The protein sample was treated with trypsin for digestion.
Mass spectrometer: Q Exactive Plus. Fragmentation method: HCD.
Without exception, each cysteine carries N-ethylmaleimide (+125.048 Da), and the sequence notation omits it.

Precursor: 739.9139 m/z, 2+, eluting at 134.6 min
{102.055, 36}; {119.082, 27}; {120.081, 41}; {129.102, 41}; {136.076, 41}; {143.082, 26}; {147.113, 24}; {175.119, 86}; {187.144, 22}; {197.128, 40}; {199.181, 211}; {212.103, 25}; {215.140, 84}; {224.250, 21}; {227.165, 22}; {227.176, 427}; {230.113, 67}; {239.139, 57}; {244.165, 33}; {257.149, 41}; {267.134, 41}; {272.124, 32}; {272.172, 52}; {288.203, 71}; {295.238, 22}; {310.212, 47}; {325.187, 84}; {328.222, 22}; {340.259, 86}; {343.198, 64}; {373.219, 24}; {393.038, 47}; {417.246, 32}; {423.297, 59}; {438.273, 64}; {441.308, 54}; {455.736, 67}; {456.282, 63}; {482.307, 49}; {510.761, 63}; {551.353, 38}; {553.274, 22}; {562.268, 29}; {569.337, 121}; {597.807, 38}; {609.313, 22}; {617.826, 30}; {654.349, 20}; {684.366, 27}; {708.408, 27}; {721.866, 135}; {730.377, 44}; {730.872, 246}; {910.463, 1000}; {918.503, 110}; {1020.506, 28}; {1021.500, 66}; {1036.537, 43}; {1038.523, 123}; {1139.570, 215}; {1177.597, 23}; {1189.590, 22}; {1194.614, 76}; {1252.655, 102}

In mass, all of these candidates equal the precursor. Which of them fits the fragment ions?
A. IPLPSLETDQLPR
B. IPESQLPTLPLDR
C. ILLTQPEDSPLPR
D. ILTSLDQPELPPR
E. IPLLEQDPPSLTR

Choose C, ILLTQPEDSPLPR. Tally of matched b and y ions: 2 for A, 1 for B, 13 for C, 7 for D and 1 for E.

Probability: 99%
Marked peaks: Imm-E = 102.055; y1 = 175.119; internal LT-CO = 187.144; internal LT-H2O = 197.128; a2 = 199.181; internal TQ-H2O = 212.103; internal LT = 215.140; b2 = 227.176; internal TQ = 230.113; y2 = 272.172; internal LLT-H2O = 310.212; internal LTQ-H2O = 325.187; internal LLT = 328.222; b3 = 340.259; internal LTQ = 343.198; b4-H2O = 423.297; b4 = 441.308; y8²⁺ = 455.736; internal LLTQ = 456.282; y4 = 482.307; y9-H2O²⁺ = 510.761; b5-H2O = 551.353; y5 = 569.337; y11-H2O²⁺ = 617.826; y6 = 684.366; y8 = 910.463; y9-H2O = 1020.506; y9-NH3 = 1021.500; y9 = 1038.523; y10 = 1139.570; y11 = 1252.655